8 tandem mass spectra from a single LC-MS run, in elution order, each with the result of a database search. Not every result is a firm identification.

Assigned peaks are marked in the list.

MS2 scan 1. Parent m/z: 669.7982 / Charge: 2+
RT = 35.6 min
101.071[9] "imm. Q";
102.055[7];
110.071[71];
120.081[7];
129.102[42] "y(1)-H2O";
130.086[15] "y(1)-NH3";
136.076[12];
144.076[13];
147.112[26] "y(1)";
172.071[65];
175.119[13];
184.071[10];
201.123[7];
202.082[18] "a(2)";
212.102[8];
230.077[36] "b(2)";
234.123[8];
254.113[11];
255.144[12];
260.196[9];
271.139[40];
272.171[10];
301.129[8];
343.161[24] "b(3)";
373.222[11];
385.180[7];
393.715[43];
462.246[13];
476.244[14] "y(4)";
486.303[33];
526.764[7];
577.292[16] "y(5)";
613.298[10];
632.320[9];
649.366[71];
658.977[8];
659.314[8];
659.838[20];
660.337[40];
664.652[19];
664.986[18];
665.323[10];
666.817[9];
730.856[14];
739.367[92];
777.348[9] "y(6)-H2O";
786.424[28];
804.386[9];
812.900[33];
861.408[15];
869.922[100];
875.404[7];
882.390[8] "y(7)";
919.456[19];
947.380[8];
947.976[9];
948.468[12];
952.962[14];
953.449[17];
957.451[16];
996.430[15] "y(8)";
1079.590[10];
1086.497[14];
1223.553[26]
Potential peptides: {"NDLNSW[Dioxidation]TSNQK": 0.40}
Measured neutral mass: 1337.582 Da

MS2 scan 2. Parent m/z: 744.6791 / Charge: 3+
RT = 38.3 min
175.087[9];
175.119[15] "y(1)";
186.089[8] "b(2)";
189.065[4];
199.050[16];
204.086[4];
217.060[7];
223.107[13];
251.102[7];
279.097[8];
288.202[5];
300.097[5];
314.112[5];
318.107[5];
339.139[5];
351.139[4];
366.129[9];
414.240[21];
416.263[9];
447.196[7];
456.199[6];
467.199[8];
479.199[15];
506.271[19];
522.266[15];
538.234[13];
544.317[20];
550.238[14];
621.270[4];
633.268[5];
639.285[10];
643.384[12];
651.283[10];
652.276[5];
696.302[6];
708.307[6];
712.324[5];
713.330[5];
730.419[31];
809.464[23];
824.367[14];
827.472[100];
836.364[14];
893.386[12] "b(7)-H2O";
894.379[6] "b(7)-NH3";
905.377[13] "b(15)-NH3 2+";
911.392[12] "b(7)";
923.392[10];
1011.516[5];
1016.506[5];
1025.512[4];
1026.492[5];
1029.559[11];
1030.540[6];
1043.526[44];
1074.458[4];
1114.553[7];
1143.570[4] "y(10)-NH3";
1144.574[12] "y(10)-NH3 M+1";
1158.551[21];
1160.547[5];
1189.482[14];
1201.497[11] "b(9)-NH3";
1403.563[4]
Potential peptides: {"ANFWYQTC[Carbamidomethyl]FHGVDLSVMR selected as M+1": 0.30, "C[Carbamidomethyl]LKRFSHSGSYSQHMNHR": 0.25}
More than one sequence is compatible with the scan.
Measured neutral mass: 2231.015 Da (M+1 peak)

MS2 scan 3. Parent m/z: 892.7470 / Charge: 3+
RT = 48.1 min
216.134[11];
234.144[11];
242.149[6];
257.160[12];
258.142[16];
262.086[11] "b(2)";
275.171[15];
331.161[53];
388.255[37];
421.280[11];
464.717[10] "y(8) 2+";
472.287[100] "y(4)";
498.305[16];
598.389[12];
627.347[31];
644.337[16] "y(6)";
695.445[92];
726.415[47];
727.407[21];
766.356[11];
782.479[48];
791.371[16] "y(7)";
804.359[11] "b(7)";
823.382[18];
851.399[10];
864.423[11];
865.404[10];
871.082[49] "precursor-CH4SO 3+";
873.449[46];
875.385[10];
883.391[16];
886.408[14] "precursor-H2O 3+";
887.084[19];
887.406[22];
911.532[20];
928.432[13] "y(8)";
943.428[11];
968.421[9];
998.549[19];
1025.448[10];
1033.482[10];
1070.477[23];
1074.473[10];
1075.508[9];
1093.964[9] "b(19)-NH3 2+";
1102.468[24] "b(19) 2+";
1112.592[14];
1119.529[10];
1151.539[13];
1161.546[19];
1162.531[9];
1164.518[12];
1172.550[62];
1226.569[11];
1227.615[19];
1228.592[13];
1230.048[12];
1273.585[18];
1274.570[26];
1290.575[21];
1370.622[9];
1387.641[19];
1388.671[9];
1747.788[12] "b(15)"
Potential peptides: {"C[Carbamidomethyl]TISEGRPVC[Carbamidomethyl]SC[Carbamidomethyl]LNLHM[Oxidation]GDPLSR selected as M+1": 0.90}
Monoisotopic mass: 2674.2084 Da
Matched intensity: 22%
Backbone bonds with an ion: 6 of 22
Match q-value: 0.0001
Source protein: EGF-like domain-containing protein (A0A7M7H6K5)
Location: 47-69
Measured neutral mass: 2675.219 Da (M+1 peak)

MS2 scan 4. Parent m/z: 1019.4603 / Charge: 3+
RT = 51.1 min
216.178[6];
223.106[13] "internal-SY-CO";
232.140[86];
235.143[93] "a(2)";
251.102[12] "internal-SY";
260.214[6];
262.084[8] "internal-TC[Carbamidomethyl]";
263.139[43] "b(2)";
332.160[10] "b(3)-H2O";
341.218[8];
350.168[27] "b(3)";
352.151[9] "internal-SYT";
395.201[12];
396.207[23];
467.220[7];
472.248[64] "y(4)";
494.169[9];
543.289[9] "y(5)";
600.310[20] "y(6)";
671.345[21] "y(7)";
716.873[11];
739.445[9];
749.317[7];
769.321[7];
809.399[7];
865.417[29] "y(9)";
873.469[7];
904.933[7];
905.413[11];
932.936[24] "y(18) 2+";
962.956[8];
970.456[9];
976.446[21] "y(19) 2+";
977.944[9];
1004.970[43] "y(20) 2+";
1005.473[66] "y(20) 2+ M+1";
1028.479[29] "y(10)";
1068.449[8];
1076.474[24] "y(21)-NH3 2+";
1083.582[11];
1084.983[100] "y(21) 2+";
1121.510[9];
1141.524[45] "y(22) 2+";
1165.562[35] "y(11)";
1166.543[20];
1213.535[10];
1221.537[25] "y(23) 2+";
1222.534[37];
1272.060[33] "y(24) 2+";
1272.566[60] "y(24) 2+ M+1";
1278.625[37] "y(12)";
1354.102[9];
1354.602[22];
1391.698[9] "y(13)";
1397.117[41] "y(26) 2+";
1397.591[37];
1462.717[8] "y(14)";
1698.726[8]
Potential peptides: {"YVSYTC[Carbamidomethyl]IC[Carbamidomethyl]GSGC[Carbamidomethyl]NAAILHYGHAGAPNNK selected as M+1": 0.99}
Monoisotopic mass: 3054.3535 Da
Matched intensity: 70%
Backbone bonds with an ion: 19 of 27
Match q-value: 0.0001
Measured neutral mass: 3055.359 Da (M+1 peak)

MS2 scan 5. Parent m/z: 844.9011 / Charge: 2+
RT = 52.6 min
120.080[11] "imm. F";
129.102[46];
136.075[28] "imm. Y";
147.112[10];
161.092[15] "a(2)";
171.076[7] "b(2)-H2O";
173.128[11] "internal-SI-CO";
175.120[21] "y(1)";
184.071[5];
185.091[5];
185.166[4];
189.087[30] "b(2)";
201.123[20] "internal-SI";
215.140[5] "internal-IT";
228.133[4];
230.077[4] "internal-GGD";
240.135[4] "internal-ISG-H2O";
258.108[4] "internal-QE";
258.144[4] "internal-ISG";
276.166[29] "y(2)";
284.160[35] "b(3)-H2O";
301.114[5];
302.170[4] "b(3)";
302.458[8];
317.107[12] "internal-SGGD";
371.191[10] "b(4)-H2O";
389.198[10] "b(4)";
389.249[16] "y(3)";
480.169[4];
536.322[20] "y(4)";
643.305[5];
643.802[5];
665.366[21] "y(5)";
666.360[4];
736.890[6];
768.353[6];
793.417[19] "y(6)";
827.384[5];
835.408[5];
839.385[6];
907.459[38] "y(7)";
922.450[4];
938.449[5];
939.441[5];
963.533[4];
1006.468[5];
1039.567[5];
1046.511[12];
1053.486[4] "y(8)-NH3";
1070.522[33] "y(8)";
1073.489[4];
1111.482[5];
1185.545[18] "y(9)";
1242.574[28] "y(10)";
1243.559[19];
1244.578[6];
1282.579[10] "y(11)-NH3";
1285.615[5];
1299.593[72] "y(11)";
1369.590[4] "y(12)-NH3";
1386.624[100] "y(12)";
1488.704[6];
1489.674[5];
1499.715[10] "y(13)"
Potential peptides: {"TSISGGDYNQEFITR selected as M+1": 0.99}
Monoisotopic mass: 1686.7849 Da
Matched intensity: 75%
Backbone bonds with an ion: 13 of 14
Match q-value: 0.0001
Measured neutral mass: 1687.788 Da (M+1 peak)

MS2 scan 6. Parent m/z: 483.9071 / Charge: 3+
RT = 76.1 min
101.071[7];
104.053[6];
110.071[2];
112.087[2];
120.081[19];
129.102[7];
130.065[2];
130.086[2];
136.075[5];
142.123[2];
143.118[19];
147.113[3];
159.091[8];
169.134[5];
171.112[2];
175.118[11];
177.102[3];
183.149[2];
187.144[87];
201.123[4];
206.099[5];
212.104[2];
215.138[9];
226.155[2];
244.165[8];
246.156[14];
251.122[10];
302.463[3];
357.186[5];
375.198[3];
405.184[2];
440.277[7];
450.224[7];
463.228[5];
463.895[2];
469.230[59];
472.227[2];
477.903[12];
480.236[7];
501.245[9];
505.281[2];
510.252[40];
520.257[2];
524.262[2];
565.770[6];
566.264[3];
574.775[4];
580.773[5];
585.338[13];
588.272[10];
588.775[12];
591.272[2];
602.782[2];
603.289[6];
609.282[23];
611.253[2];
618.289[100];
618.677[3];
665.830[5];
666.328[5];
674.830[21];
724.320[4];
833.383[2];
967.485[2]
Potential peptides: no peptide assigned
Measured neutral mass: 1448.699 Da

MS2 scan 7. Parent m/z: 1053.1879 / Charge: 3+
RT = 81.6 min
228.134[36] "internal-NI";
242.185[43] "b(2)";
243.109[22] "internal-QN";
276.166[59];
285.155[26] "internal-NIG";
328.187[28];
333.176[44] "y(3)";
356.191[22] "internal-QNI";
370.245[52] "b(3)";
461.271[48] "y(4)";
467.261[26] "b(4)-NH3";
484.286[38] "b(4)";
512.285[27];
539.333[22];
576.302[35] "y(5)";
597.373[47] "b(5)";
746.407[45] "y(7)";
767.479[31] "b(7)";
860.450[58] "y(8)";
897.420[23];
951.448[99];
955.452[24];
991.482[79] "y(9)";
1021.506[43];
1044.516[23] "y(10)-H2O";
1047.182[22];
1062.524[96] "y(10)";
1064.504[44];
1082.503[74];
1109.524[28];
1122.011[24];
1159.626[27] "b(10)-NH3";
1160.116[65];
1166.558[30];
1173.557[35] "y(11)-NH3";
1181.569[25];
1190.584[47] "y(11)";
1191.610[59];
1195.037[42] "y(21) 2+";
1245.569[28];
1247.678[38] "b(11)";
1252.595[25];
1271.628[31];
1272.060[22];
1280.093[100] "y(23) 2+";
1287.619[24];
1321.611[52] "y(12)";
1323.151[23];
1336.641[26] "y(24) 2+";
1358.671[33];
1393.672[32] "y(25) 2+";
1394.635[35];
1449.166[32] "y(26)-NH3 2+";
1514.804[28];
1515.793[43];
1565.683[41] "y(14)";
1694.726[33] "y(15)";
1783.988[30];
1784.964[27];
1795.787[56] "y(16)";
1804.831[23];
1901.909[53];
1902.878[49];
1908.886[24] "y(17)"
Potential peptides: {"IKQNIGIFDFALTEDEMQAMNGLDKGEK selected as M+2": 0.99}
Monoisotopic mass: 3154.5315 Da
Matched intensity: 54%
Backbone bonds with an ion: 18 of 27
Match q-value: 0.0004
Source protein: NADP-dependent oxidoreductase domain-containing protein (100114086, A0A7M7GCF8)
Location: 298-325
Measured neutral mass: 3156.542 Da (M+2 peak)

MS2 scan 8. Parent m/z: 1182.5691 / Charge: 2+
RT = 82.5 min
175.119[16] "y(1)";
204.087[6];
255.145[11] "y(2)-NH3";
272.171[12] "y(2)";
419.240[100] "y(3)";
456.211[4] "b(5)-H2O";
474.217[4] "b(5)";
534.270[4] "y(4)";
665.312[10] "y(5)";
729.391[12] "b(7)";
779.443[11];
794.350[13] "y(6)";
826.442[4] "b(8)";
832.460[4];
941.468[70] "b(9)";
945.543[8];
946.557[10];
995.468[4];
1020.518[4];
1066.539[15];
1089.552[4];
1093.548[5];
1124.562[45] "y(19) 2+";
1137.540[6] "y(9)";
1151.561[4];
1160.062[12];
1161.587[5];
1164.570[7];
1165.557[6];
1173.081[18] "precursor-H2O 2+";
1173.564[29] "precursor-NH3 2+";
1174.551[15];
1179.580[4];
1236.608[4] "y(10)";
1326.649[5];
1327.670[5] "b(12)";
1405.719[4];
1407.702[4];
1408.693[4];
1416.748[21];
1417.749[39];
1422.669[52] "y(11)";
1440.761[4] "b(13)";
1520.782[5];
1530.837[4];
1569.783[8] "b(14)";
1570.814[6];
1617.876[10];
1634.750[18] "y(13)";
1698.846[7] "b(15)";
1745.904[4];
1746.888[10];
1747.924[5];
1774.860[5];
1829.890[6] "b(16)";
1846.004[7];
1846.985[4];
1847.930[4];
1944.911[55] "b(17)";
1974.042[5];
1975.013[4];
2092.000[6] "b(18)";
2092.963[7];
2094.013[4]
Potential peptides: {"DASVTVRPDWVTIEEMDFPR selected as M+1": 0.99}
Monoisotopic mass: 2362.1263 Da
Matched intensity: 65%
Backbone bonds with an ion: 15 of 19
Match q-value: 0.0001
Measured neutral mass: 2363.124 Da (M+1 peak)

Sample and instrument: Species: Nasonia vitripennis. The protease used was trypsin. Which instrument? Q Exactive HF.